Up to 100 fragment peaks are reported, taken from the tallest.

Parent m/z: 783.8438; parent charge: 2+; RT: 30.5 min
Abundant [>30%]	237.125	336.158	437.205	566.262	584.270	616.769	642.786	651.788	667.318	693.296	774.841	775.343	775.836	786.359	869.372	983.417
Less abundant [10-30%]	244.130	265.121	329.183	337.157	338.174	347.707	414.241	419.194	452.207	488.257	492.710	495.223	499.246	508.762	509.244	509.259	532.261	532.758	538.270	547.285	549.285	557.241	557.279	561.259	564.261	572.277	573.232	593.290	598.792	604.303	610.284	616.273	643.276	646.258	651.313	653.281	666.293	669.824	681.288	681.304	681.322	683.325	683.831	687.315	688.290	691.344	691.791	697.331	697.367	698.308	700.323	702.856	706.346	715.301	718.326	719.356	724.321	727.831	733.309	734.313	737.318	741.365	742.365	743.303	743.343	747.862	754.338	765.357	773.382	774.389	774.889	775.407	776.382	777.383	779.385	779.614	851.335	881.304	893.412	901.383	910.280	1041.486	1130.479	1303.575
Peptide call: TYATFNSDGTYNGR
Assignment confidence: almost certain, 99%
Modifications: none | Cleavages seen: 9 of 13 | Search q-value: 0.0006 | Measured neutral mass: 1565.673 Da
Annotated peaks:
237.13,a2
265.12,b2
336.16,b3
419.19,b4-H2O
437.21,b4
509.24,y4
557.24,y10-NH3²⁺
566.26,b5-H2O
584.27,b5
610.28,y5
616.27,y11²⁺
642.79,y12-H2O²⁺
643.28,y12-NH3²⁺
651.79,y12²⁺
667.32,y6
681.29,b6-NH3
698.31,b6
724.32,y13-H2O²⁺
733.31,y13²⁺
774.84,p-H2O²⁺
775.34,p-NH3²⁺
869.37,y8
983.42,y9
1130.48,y10

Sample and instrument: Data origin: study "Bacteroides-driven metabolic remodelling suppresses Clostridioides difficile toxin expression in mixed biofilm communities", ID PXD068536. The sample comes from Phocaeicola dorei CL02T00C15. Sample details: strain: CL02T00C15; medium: SAB+ broth. The proteins had been digested by trypsin. Spectra from timsTOF Pro.